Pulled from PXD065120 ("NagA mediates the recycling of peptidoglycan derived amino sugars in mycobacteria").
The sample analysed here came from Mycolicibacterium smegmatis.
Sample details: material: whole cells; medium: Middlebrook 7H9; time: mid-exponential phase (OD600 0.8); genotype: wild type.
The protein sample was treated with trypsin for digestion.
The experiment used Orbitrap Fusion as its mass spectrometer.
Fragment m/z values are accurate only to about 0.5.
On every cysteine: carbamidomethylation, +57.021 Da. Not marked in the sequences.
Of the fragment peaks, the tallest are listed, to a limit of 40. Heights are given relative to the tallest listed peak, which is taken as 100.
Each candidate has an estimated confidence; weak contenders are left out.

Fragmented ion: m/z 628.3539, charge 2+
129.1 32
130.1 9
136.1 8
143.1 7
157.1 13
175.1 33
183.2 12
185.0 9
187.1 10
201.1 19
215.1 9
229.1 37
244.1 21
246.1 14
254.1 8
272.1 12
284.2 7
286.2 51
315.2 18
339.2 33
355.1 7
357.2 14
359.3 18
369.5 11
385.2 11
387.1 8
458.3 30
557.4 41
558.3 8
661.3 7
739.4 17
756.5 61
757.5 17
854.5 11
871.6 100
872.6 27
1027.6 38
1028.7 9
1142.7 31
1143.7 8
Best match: LDGVDQAVVIAR
Match confidence: 0.99
Chemical formula: C54H94N16O18
Precursor mass error: +0.0 ppm
Species: Mycolicibacterium smegmatis
Precursor neutral mass: 1254.693 Da
Residues the ladder does not order: Q6-A7
Peak identities:
129.1 32 ?
130.1 9 ?
136.1 8 ?
143.1 7 ?
157.1 13 y1-H2O
175.1 33 y1
183.2 12 ?
185.0 9 ?
187.1 10 ?
201.1 19 a2
215.1 9 ?
229.1 37 b2
244.1 21 ?
246.1 14 y2
254.1 8 ?
272.1 12 ?
284.2 7 ?
286.2 51 b3
315.2 18 ?
339.2 33 ?
355.1 7 ?
357.2 14 a4
359.3 18 y3
369.5 11 ?
385.2 11 b4
387.1 8 ?
458.3 30 y4
557.4 41 y5
558.3 8 y5 iso1
661.3 7 ?
739.4 17 y7-NH3
756.5 61 y7
757.5 17 y7 iso1
854.5 11 y8-NH3
871.6 100 y8
872.6 27 y8 iso1
1027.6 38 y10
1028.7 9 y10 iso1
1142.7 31 y11
1143.7 8 y11 iso1